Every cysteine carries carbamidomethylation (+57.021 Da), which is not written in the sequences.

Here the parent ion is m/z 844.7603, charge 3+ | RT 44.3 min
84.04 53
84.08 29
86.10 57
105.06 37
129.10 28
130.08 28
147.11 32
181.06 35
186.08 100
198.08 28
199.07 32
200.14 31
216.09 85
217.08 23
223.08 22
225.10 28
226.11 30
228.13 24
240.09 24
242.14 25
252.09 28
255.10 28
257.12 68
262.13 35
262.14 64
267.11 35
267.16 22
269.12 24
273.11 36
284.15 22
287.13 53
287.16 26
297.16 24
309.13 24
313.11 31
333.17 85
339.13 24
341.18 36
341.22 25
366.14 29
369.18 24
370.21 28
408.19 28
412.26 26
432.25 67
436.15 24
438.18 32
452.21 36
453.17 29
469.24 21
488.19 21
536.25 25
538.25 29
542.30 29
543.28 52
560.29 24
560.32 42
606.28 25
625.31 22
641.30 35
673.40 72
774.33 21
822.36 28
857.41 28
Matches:
- SQANSLGQAIANTNDGM(ox)GIIQVADK | 0.90
Share of listed intensity explained: 48% | Bond coverage: 10 of 24 | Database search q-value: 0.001 | Stretches of unproven order: S1-Q2, N4-S5, L6-A9, I10-I19
Peak identities:
84.04 53 Q-NH3 immonium
84.08 29 K-NH3 immonium
86.10 57 L/I immonium
105.06 37 ?
129.10 28 ?
130.08 28 y1-NH3
147.11 32 y1
181.06 35 ?
186.08 100 ?
198.08 28 b2-H2O
199.07 32 b2-NH3
200.14 31 ?
216.09 85 b2
217.08 23 ?
223.08 22 ?
225.10 28 ?
226.11 30 ?
228.13 24 ?
240.09 24 ?
242.14 25 ?
252.09 28 ?
255.10 28 internal-ANS-H2O
257.12 68 internal-GQA
262.13 35 ?
262.14 64 y2
267.11 35 ?
267.16 22 ?
269.12 24 b3-H2O
273.11 36 internal-ANS
284.15 22 ?
287.13 53 b3
287.16 26 ?
297.16 24 ?
309.13 24 ?
313.11 31 ?
333.17 85 y3
339.13 24 ?
341.18 36 ?
341.22 25 internal-IQV
366.14 29 ?
369.18 24 ?
370.21 28 ?
408.19 28 ?
412.26 26 internal-GIIQ
432.25 67 y4
436.15 24 ?
438.18 32 ?
452.21 36 ?
453.17 29 ?
469.24 21 ?
488.19 21 b5
536.25 25 ?
538.25 29 ?
542.30 29 y5-H2O
543.28 52 y5-NH3
560.29 24 y5
560.32 42 ?
606.28 25 ?
625.31 22 ?
641.30 35 b7-NH3
673.40 72 y6
774.33 21 ?
822.36 28 ?
857.41 28 b9

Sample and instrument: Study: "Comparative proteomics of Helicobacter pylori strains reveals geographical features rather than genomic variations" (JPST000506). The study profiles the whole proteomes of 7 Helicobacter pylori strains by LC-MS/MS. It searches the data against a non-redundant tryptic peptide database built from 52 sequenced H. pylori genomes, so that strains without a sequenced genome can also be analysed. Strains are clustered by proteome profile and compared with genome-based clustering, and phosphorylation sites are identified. Sample details: organism: Helicobacter pylori. The digestion used trypsin.